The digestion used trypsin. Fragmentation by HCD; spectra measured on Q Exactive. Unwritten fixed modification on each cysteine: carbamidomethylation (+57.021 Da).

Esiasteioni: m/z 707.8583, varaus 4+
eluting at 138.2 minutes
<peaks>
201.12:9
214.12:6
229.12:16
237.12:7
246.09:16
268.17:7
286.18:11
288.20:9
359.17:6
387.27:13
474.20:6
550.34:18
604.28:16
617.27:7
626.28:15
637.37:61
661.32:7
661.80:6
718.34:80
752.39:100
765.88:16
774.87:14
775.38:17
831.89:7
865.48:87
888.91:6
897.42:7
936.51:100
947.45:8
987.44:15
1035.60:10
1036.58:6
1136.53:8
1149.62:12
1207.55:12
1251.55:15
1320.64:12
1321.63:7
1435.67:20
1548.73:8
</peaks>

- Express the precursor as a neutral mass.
  Take the m/z, subtract 1.00728, multiply what remains by 4, and you get 2827.404 Da.

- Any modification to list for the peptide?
  No, none to report.

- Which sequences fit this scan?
  #1 LATYGETRDEAIDLMNVALDSYVIR, 0.99

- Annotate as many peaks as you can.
  201.12 -> internal ID-CO; 214.12 -> internal NV; 229.12 -> internal ID; 246.09 -> internal MN; 268.17 -> b3-H2O; 286.18 -> b3; 288.20 -> y2; 359.17 -> internal LMN; 387.27 -> y3; 474.20 -> internal DLMN; 550.34 -> y4; 604.28 -> b11^2; 637.37 -> y5; 718.34 -> b13^2; 752.39 -> y6; 765.88 -> b14-H2O^2; 774.87 -> b14^2; 775.38 -> b14^2 M+1; 831.89 -> b15-NH3^2; 865.48 -> y7; 888.91 -> b16-NH3^2; 897.42 -> b16^2; 936.51 -> y8; 1149.62 -> y10; 1207.55 -> b11; 1320.64 -> b12; 1435.67 -> b13

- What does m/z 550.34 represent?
  The signal at m/z 550.34 corresponds to y4, namely the last 4 residues (YVIR), charge 1+.

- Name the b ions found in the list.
  b3, b11, b12, b13, b14 and b16.

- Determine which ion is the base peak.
  Ion: y8. m/z: 936.51. Corresponds to the last 8 residues (ALDSYVIR), charge 1+.